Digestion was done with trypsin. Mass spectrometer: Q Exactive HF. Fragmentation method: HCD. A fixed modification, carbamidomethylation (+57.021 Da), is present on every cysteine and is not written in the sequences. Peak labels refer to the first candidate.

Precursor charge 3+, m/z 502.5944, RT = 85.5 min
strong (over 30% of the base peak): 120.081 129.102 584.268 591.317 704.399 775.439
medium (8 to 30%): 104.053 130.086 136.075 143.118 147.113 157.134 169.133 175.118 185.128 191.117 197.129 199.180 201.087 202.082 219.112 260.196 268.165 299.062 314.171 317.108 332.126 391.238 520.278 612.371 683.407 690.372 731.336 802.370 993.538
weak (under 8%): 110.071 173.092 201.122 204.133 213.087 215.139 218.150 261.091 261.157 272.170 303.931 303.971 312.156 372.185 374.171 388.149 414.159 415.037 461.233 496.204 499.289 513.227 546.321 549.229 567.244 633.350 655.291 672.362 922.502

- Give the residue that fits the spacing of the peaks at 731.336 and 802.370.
  The observed gap, 71.034, agrees with the residue mass of alanine (A), 71.037.

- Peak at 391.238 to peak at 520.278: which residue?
  Gap of 129.040 observed, consistent with residue mass 129.043 for glutamate (E).

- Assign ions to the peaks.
  imm M: 104.053
imm F: 120.081
y1-H2O+: 129.102
y1-NH3+: 130.086
y1+: 147.113
AL-CO internal: 157.134
PV-CO internal: 169.133
AE-CO internal: 173.092
AL internal: 185.128
AF-CO internal: 191.117
PV internal: 197.129
AE internal: 201.087
b2+: 202.082
DP internal: 213.087
AF internal: 219.112
y2+: 260.196
EM internal: 261.091
PVA internal: 268.165
DPV internal: 312.156
LAE internal: 314.171
b3+: 317.108
AEM internal: 332.126
EML internal: 374.171
y3+: 391.238
b4+: 414.159
b5-NH3+: 496.204
b5+: 513.227
y4+: 520.278
b6-NH3+: 567.244
b6+: 584.268
y5+: 591.317
y6+: 704.399
b7+: 731.336
y7+: 775.439
b8+: 802.370
y8+: 922.502
y9+: 993.538

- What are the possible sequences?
  - SNDPVAFALAEMLK (0.99)